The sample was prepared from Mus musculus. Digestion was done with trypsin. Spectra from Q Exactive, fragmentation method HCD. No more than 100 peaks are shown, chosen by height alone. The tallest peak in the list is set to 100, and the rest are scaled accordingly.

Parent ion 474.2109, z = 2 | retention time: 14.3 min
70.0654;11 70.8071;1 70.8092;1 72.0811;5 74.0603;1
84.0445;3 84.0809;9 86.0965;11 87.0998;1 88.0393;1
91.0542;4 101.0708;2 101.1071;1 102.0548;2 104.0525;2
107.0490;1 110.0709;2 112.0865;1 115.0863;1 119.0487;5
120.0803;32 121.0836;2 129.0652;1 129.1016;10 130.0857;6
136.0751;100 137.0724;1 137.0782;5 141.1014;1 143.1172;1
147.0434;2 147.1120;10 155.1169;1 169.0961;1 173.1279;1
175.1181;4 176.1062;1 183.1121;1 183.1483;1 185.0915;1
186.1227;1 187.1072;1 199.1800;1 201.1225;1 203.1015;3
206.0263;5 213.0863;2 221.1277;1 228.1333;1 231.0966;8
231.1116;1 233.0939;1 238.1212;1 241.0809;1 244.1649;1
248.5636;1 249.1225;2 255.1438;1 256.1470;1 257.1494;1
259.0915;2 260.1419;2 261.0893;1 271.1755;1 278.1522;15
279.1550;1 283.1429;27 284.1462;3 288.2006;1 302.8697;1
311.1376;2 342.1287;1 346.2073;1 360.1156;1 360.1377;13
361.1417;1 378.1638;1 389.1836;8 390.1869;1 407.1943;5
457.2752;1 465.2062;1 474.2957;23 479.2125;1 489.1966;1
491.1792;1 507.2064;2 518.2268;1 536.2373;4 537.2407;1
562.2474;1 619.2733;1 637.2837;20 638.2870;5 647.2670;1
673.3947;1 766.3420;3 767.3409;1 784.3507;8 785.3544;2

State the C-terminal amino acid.
That is lysine (K).

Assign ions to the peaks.
147.1120 y1, 278.1522 y2, 407.1943 y3, 536.2373 y4, 637.2837 y5, 784.3507 y6, 311.1376 b2, 129.1016 y1-H2O, 130.0857 y1-NH3, 260.1419 y2-H2O, 389.1836 y3-H2O, 518.2268 y4-H2O, 619.2733 y5-H2O, 766.3420 y6-H2O, 283.1429 a2, 465.2062 parent-H2O(2+), 203.1015 int TE-CO, 213.0863 int TE-H2O, 221.1277 int FT-CO, 231.0966 int TE, 231.1116 int FT-H2O, 233.0939 int EM-CO, 241.0809 int EE-H2O, 249.1225 int FT, 259.0915 int EE, 261.0893 int EM, 342.1287 int TEE-H2O, 360.1377 int TEE, 378.1638 int FTE, 491.1792 int TEEM, 507.2064 int FTEE, 74.0603 immonium T, 84.0445 immonium E-H2O, 84.0809 immonium K-NH3, 101.1071 immonium K, 102.0548 immonium E, 104.0525 immonium M, 120.0803 immonium F, 136.0751 immonium Y, 121.0836 immonium F 13C, 137.0782 immonium Y 13C, 279.1550 y2 13C, 284.1462 a2 13C, 361.1417 int TEE 13C, 390.1869 y3-H2O 13C, 537.2407 y4 13C, 638.2870 y5 13C, 767.3409 y6-H2O 13C, 785.3544 y6 13C

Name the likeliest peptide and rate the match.
YFTEEMK, high

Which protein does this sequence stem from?
Myomesin 2 (Myom2, Q14BI5), residues 1255 to 1261.

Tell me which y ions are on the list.
y1, y2, y3, y4, y5 and y6.